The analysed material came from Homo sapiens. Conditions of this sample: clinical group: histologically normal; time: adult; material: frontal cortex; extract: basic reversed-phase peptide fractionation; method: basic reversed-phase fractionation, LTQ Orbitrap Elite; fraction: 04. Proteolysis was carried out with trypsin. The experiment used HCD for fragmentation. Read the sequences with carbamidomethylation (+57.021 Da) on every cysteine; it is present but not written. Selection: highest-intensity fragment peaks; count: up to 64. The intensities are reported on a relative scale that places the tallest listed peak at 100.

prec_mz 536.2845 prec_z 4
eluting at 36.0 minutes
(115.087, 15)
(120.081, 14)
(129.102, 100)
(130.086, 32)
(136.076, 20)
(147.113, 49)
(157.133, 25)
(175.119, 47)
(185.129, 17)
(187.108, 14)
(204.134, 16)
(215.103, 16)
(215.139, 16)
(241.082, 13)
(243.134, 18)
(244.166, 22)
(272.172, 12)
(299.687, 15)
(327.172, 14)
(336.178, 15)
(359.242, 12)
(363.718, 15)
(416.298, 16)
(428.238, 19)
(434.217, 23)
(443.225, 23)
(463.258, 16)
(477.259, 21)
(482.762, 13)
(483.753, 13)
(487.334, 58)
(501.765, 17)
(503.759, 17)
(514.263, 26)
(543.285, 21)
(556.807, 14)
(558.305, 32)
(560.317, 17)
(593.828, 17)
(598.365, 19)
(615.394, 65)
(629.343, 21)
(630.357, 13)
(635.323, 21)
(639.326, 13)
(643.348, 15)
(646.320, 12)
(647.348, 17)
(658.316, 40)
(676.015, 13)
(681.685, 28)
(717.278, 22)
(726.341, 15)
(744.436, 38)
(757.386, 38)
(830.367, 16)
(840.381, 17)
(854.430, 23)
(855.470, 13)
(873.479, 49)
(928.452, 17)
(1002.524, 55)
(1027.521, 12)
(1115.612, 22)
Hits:
1) VDEREKQAALEEEQARLK | 99%
Modifications: none | Molecular formula: C89H152N28O33 | Precursor mass error: +0.6 ppm | Bond coverage: 13 of 17 | Protein match: Phosphatidylinositol-binding clathrin assembly protein (PICALM, Q13492) | Measured neutral mass: 2141.109 Da
Fragment annotation: y1-H2O 129.102; y1-NH3 130.086; y1 147.113; int(AL-CO) 157.133; int(AL) 185.129; a2 187.108; b2 215.103; int(LE-CO) 215.139; int(LE) 243.134; y5-NH3++ 299.687; y6-H2O++ 363.718; y3 416.298; y7-H2O++ 428.238; b7-H2O++ 434.217; b7++ 443.225; y16++++ 482.762; y4 487.334; y8++ 501.765; b9++ 514.263; int(EREK) 543.285; y9++ 558.305; y10++ 593.828; y5-NH3 598.365; y5 615.394; y11++ 629.343; b11++ 635.323; y16+++ 643.348; y17+++ 681.685; y6 744.436; b6 757.386; y7-H2O 855.470; y7 873.479; y8 1002.524; b9 1027.521; y9 1115.612